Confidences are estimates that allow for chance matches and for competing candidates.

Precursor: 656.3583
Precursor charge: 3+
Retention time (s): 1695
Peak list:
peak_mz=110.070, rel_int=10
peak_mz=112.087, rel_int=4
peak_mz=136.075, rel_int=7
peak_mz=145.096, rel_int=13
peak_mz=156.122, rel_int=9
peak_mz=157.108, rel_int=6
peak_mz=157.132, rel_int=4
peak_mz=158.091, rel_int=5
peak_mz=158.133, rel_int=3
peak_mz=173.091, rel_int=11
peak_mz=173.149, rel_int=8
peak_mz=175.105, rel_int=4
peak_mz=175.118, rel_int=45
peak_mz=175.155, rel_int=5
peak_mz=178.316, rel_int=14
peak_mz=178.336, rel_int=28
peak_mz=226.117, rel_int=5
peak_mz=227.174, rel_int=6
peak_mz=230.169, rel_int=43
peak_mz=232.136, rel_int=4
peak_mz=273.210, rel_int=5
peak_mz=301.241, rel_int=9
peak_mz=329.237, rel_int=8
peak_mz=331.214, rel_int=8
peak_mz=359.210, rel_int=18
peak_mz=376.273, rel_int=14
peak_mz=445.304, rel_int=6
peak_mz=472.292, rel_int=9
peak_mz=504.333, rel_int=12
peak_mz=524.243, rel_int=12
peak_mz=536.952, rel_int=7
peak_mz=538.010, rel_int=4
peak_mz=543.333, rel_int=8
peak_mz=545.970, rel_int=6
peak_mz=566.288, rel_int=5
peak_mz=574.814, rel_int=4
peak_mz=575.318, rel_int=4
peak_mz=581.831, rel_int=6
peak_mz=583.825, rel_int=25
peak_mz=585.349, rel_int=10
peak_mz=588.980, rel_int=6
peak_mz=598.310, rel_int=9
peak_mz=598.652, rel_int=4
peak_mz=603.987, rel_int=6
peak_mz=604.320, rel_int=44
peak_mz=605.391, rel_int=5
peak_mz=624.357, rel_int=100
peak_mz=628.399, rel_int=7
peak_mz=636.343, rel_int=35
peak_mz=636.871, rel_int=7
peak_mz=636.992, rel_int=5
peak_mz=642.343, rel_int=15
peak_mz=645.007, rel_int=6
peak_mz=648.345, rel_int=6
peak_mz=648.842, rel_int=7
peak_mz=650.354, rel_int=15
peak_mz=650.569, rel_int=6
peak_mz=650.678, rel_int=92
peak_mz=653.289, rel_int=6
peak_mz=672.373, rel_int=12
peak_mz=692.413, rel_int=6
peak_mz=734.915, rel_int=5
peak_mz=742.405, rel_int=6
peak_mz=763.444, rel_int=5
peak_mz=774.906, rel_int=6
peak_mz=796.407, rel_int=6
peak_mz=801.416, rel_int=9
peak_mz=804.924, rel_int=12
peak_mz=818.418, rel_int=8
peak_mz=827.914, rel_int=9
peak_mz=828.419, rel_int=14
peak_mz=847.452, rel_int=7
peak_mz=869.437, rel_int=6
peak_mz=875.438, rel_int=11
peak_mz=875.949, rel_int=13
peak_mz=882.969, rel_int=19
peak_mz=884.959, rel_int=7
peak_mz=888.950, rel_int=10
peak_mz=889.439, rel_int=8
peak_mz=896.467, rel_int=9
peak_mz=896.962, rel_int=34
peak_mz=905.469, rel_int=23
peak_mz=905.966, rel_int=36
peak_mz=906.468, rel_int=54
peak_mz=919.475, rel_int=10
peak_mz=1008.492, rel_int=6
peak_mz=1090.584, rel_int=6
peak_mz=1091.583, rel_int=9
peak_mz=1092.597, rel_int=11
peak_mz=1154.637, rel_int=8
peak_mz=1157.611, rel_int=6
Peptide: [TMT6plex]-ELAEEK[TMT6plex]REGYER (99%)
Calculated mass: 1966.0525 Da
Precursor mass error: +0.3 ppm
Cleavages seen: 8 of 11
Protein's organism: Homo sapiens
Stretches of unproven order: K6-R7, G9-E11
Identified fragments: immonium R-17 = 112.087; immonium Y = 136.075; y1-18 = 157.108; y1-17 = 158.091; y1 = 175.118; cleaved tag = 230.169; a1 = 331.214; b1 = 359.210; b2 = 472.292; y4 = 524.243; y11(3+) = 536.952; b3 = 543.333; y7-18(2+) = 574.814; y7-17(2+) = 575.318; y7(2+) = 583.825; y8(2+) = 648.345; y8(2+) isotope = 648.842; prec-18(3+) = 650.354; prec-17(3+) = 650.678; y5 = 653.289; b4 = 672.373; b9-17(2+) = 742.405; y11-17(2+) = 796.407; b5 = 801.416; y11(2+) = 804.924; b11(2+) = 896.962

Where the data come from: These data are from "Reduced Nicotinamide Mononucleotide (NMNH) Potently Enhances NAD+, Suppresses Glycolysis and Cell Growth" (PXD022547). Source species: Homo sapiens. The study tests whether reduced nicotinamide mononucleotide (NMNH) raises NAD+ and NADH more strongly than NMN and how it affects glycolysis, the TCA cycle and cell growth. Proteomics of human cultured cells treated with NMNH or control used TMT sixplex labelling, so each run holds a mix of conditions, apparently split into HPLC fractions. The enzyme used for digestion was trypsin. Instrument = Orbitrap Fusion Lumos; fragmentation = HCD.